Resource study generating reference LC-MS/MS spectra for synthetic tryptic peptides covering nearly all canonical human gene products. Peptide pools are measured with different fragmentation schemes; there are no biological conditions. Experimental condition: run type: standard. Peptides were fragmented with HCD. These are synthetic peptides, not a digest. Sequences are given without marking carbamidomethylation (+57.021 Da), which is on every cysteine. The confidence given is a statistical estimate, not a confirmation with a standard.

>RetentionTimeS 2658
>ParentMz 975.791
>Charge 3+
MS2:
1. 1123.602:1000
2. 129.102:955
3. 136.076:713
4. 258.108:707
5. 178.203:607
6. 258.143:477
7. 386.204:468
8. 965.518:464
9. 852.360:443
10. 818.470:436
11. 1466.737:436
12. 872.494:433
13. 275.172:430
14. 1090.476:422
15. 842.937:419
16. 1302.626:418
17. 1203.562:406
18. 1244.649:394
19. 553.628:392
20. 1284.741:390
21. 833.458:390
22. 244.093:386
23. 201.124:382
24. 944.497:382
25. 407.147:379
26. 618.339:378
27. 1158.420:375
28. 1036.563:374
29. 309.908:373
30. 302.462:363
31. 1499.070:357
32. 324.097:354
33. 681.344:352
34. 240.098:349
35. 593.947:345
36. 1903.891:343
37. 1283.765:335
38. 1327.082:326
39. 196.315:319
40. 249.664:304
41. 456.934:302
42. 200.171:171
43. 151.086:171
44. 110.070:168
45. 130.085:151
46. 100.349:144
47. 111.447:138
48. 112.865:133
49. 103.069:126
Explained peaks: 275.172 y2 +QK, 618.339 y5 +TLE, 818.470 y7 +SL, 965.518 y8 +F, 1036.563 y9 +A, 1123.602 y10 +S, 852.360 b16^2, 129.102 y1-18, 130.085 y1-17, 258.143 y2-17, 386.204 y3-18, 258.108 b3-18, 136.076 immonium Y
Rank 1: SSTYCGNSSAKMSVNEVSAFSLTLEQK 90%
Modifications: only the fixed ones
Bonds covered: 7 of 26
Order taken from the database: S1-E16, S21-L22, T23-E25, Q26-K27